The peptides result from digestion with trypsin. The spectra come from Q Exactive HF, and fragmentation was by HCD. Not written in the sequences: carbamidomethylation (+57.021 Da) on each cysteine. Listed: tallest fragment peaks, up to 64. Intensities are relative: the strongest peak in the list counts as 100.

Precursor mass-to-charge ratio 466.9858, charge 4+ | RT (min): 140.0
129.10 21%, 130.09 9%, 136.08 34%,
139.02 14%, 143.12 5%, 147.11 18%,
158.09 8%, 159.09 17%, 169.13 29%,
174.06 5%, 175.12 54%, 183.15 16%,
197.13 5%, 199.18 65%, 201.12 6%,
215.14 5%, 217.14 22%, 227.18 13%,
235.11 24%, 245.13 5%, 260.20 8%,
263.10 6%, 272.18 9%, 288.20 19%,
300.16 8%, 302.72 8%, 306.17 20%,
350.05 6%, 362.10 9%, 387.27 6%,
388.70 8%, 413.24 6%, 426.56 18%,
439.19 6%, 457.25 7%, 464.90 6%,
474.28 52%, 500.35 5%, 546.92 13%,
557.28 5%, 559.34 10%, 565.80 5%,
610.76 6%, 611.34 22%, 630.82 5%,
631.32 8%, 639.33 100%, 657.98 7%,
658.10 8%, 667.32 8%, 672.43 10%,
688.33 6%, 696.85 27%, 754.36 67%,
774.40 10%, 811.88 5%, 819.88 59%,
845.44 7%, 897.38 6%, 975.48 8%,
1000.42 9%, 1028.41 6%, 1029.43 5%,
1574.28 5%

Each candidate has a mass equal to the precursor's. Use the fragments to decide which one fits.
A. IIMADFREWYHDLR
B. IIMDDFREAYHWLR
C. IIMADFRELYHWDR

IIMDDFREAYHWLR (B).

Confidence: 0.99
Labelled peaks: 136.08 (immonium Y), 158.09 (y1-17), 159.09 (immonium W), 175.12 (y1), 199.18 (a2), 227.18 (b2), 235.11 (int AY), 263.10 (int DF), 288.20 (y2), 306.17 (y4^2), 362.10 (int MDD), 426.56 (y9^3), 457.25 (y3-17), 464.90 (y10^3), 474.28 (y3), 546.92 (y12^3), 557.28 (y8-17^2), 565.80 (y8^2), 611.34 (y4), 630.82 (y9-17^2), 639.33 (y9^2), 688.33 (y10-17^2), 696.85 (y10^2), 754.36 (y11^2), 774.40 (y5), 819.88 (y12^2), 845.44 (y6)